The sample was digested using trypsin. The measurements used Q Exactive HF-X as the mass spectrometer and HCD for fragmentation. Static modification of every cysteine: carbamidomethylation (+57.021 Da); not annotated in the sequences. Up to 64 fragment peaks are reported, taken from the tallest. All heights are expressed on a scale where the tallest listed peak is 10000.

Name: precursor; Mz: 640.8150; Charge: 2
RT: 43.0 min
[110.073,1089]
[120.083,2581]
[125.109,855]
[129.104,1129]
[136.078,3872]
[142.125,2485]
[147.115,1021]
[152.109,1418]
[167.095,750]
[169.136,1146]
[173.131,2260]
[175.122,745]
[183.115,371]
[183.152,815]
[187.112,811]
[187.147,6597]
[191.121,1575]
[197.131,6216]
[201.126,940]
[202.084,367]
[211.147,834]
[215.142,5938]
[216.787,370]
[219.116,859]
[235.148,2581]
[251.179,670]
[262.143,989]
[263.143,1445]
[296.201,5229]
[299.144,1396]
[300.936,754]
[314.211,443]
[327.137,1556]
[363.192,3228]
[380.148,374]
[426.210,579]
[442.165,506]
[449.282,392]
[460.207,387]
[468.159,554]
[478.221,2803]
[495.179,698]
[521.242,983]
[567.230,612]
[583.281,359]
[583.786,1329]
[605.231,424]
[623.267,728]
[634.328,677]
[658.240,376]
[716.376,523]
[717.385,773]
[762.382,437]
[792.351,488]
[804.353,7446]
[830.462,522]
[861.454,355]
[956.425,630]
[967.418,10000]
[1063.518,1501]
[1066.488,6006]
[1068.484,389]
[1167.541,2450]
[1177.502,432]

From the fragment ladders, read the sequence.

The precursor, m/z 640.8150 with charge state 2+, has neutral mass 1279.615 Da.

y ions in order from the C-terminus, measured from water plus a proton (19.018):
y1 147.115: +128.097 = K
y2 262.143: +115.028 = D
y3 363.192: +101.049 = T
y4 478.221: +115.029 = D
y6 804.353: +326.132 = possibly Y + Y
y7 967.418: +163.065 = Y
y8 1066.488: +99.070 = V
y9 1167.541: +101.053 = T
From the last y ion up to MH+: 113.08 = L/I

b ladder as read from the N-terminus, with a proton (1.007) as the base:
b2 215.142: +214.135 = a gap that fits L/I + T (order open)
b3 314.211: +99.069 = V

Combined: LTVY<326.132>DTDK. These steps give only the mass of each gap. Any L could be I.

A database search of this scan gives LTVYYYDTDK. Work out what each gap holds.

326.132 Da is YY, whose residues add up to 326.127.
Calculated mass 1279.597 Da; observed 1279.615 Da.

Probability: 0.99
Marked peaks: y1 (147.115) | y2 (262.143) | y3 (363.192) | y4 (478.221) | y6 (804.353) | y7 (967.418) | y8 (1066.488) | y9 (1167.541) | b2 (215.142) | b3 (314.211) | y1-18 (129.104) | y4-18 (460.207) | b2-18 (197.131) | b3-18 (296.201) | a2 (187.147) | int(TV-28) (173.131) | int(TV-18) (183.115) | int(TV) (201.126) | int(VY-28) (235.148) | int(VY) (263.143) | int(YY-28) (299.144) | int(YY) (327.137) | int(YDT) (380.148) | int(VYY) (426.210) | int(YYD) (442.165) | int(YDTD) (495.179) | int(YYYD) (605.231) | imm(Y) (136.078)